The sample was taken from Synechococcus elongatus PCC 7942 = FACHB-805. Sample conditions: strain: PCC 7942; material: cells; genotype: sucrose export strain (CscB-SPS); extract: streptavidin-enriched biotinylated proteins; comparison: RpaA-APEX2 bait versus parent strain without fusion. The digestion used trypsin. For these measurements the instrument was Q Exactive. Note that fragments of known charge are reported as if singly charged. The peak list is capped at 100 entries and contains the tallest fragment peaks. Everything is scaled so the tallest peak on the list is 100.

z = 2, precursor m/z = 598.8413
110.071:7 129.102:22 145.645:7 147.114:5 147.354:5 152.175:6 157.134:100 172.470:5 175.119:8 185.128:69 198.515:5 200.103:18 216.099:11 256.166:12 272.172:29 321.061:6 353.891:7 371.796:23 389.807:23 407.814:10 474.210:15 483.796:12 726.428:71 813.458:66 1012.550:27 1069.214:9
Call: AIAQSPTQKPR
Confidence in the match: 99%
Other contenders: n/a
Modified residues: none
Formula: C51H89N17O16
Monoisotopic mass: 1195.6673 Da
Matched intensity: 71%
Cleavages seen: 6 of 10
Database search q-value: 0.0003
Identified fragments:
| m/z | ion |
|---|---|
| 157.134 | a2+ |
| 175.119 | y1+ |
| 185.128 | b2+ |
| 200.103 | internal AQ |
| 216.099 | internal QS |
| 256.166 | b3+ |
| 272.172 | y2+ |
| 726.428 | y6+ |
| 813.458 | y7+ |
| 1012.550 | y9+ |